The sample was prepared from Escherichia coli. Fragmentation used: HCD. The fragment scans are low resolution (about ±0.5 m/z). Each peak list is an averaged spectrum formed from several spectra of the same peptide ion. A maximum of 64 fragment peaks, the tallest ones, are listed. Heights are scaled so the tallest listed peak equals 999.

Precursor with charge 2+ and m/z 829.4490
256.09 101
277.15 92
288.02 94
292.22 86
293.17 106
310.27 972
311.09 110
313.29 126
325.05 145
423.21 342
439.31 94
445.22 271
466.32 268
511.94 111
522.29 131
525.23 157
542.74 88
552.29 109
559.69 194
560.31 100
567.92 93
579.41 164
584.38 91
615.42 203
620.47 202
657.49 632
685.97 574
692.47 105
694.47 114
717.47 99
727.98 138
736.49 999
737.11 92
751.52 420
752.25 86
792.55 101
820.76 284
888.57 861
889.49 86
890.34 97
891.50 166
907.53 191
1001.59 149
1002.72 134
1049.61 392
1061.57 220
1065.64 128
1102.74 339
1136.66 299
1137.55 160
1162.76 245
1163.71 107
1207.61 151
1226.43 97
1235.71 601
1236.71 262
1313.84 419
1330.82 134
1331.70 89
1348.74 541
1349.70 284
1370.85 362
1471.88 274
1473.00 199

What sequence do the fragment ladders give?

The precursor sits at m/z 829.4490 with charge 2+, so the neutral mass is 1656.883 Da.

y series read C-terminus first; origin at water plus a proton (19.018):
y2 310.27: +291.25 = possibly K/Q + Y
y3 423.21: +112.94 = L/I
y4 522.29: +99.08 = V
y6 694.47: +172.18 = possibly A + T, or D + G
y7 751.52: +57.05 = G
y8 888.57: +137.05 = H
y9 1001.59: +113.02 = L/I
y10 1102.74: +101.15 = T
y12 1313.84: +211.10 = possibly N + P
y13 1370.85: +57.01 = G
y14 1471.88: +101.03 = T
Difference between MH+ and the last y ion: 186.01 = possibly W, or A + D, or E + G, or S + V

b series, N-terminal residue first, counted from a proton (1.007):
b? 907.53: +906.52 = residues left unassigned
b? 1065.64: +158.11 = possibly A + S, or G + T
b? 1136.66: +71.02 = A
b? 1235.71: +99.05 = V
b? 1348.74: +113.03 = L/I
What is left from the last b ion to MH+ less water: 291.14 = possibly K/Q + Y

The complement of y 694.47 lies 101.21 from b 1065.64: T

Putting the steps together: {186.01}TG{211.10}TLHGTAVL{291.25}. This is not a full sequence. I and L are not distinguished.

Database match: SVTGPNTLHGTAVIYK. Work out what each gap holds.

186.01 = SV (calculated 186.100)
211.10 = PN (calculated 211.096)
291.25 = YK (calculated 291.158)
Peptide mass: 1656.884 Da (calculated).

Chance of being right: 99%
Ions assigned: 292.22 = y2-H2O; 310.27 = y2; 423.21 = y3; 522.29 = y4; 657.49 = b7 or y12^2; 685.97 = y13^2; 694.47 = y6; 736.49 = y14^2; 751.52 = y7; 820.76 = prec-H2O^2; 888.57 = y8; 907.53 = b9; 1001.59 = y9; 1065.64 = b11; 1102.74 = y10; 1136.66 = b12; 1137.55 = b12 iso1; 1235.71 = b13; 1236.71 = b13 iso1; 1313.84 = y12; 1330.82 = b14-H2O; 1331.70 = b14-H2O iso1; 1348.74 = b14; 1349.70 = b14 iso1; 1370.85 = y13; 1471.88 = y14; 1473.00 = y14 iso1